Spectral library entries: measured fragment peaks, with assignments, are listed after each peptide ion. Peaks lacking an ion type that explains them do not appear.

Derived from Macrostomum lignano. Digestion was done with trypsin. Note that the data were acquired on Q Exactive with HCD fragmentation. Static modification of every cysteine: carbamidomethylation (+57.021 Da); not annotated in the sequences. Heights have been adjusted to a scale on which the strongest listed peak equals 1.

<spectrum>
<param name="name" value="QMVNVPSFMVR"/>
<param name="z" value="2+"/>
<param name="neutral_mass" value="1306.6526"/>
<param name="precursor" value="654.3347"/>
<peak_mz>101.072 104.053 120.081 158.093 167.082 169.134 175.119 185.092 186.124 197.129 203.121 214.119 231.116 232.112 242.096 243.080 257.161 260.107 274.187 313.187 314.152 332.161 341.164 342.148 345.159 359.175 368.694 388.201 405.229 455.208 456.191 463.201 473.218 554.275 555.258 562.269 639.329 645.329 718.367 719.357 736.382 835.451 932.463 949.493 1048.561</peak_mz>
<h>0.099 0.027 0.173 0.042 0.228 0.105 0.249 0.027 0.079 0.092 0.021 0.243 0.030 0.168 0.217 0.040 0.022 0.156 0.022 0.026 0.086 0.065 0.076 0.136 0.030 0.091 0.038 0.026 0.022 0.107 0.075 0.052 0.040 0.053 0.075 0.024 0.073 0.120 0.034 0.063 1.000 0.115 0.029 0.324 0.295</h>
<annotation>"a1" "immonium M" "immonium F" "y1-NH3" "internal PS-H2O" "internal VP-CO" "y1" "internal PS" "internal VN-CO" "internal VP" "internal MV-CO" "internal VN" "internal MV" "a2" "b2-H2O" "b2-NH3" "y2-NH3" "b2" "y2" "internal VNV" "internal PSF-H2O" "internal PSF" "b3-H2O" "b3-NH3" "internal MVN" "b3" "y6²⁺" "y3-NH3" "y3" "b4-H2O" "b4-NH3" "internal PSFM" "b4" "b5-H2O" "b5-NH3" "internal PSFMV" "y5" "precursor-H2O²⁺" "y6-H2O" "y6-NH3" "y6" "y7" "y8-NH3" "y8" "y9"</annotation>
</spectrum>
How sure: 0.99

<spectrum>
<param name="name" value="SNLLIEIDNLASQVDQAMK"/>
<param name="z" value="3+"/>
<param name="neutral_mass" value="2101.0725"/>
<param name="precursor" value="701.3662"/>
<peak_mz>101.072 129.102 130.087 147.113 174.087 184.072 185.056 199.181 200.139 202.083 215.139 216.098 225.124 227.176 228.135 230.077 243.134 244.093 278.154 287.171 297.155 298.140 299.172 315.130 315.166 341.218 343.161 349.190 356.218 400.255 401.201 410.240 411.225 414.199 428.250 430.194 459.240 460.223 471.247 472.204 477.250 513.340 524.309 541.336 592.276 652.367 653.352 670.378 691.346 783.463 802.375 819.405 889.417 906.437 959.460 977.472 995.497 1012.526 1090.561 1319.625</peak_mz>
<h>0.089 0.067 0.082 0.140 0.043 0.017 0.088 0.099 0.073 1.000 0.138 0.128 0.025 0.125 0.070 0.121 0.154 0.063 0.080 0.069 0.019 0.025 0.022 0.067 0.735 0.019 0.188 0.133 0.056 0.027 0.016 0.025 0.070 0.076 0.254 0.021 0.019 0.057 0.021 0.053 0.123 0.019 0.028 0.102 0.278 0.017 0.029 0.057 0.240 0.026 0.054 0.097 0.019 0.418 0.071 0.345 0.017 0.017 0.016 0.050</h>
<annotation>"immonium Q" "y1-H2O" "y1-NH3" "y1" "a2" "b2-H2O" "b2-NH3" "internal LL-CO" "internal NL-CO" "b2" "internal IE-CO" "internal SQ" "internal IE-H2O" "internal LL" "internal NL" "internal DN" "internal IE" "internal DQ" "y2" "a3" "b3-H2O" "b3-NH3" "internal NLA" "internal DQA" "b3" "internal NLL" "internal IDN" "y3" "internal LIE" "a4" "y7-H2O²⁺" "b4-H2O" "b4-NH3" "internal DNLA" "b4" "internal SQVD" "y4-H2O" "y4-NH3" "internal IEID" "internal EIDN" "y4" "a5" "b5-NH3" "b5" "y5" "b6-H2O" "b6-NH3" "b6" "y6" "b7" "y7-NH3" "y7" "y8-NH3" "y8" "y9-H2O" "y9" "b9-NH3" "b9" "y10" "y12"</annotation>
</spectrum>
How sure: 0.99